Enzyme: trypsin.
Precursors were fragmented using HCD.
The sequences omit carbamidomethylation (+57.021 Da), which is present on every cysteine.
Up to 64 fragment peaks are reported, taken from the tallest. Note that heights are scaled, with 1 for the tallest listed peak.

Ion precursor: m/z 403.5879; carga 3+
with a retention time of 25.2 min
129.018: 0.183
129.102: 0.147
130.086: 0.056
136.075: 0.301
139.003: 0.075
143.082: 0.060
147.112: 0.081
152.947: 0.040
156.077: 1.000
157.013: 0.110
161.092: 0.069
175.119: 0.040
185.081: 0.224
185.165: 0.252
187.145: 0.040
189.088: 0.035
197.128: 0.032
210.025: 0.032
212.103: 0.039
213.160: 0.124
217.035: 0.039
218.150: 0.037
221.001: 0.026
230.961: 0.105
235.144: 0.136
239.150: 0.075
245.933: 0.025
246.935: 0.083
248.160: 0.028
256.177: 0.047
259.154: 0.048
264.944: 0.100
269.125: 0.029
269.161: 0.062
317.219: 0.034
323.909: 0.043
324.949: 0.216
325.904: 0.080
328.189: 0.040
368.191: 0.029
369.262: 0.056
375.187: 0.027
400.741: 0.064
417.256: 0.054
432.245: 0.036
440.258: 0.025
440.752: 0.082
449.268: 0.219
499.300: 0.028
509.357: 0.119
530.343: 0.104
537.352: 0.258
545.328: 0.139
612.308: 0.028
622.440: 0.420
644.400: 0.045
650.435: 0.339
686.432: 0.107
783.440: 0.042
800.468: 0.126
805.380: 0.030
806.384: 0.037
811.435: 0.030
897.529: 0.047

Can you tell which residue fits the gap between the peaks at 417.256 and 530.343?
The residue mass of leucine or isoleucine (L/I) is 113.084, which matches the gap of 113.087.

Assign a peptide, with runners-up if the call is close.
#1 VLVPNGVIKNR	firm, 99%

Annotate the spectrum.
[(175.119, "y1"), (417.256, "y3"), (530.343, "y4"), (686.432, "y6"), (800.468, "y7"), (400.741, "y7^2+"), (897.529, "y8"), (449.268, "y8^2+"), (213.160, "b2"), (783.440, "y7-NH3"), (440.752, "y8-NH3^2+"), (185.165, "a2")]

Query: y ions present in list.
y1, y3, y4, y6, y7 and y8.

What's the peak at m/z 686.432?
m/z 686.432 corresponds to y6, i.e. the last 6 residues (GVIKNR), charge 1+.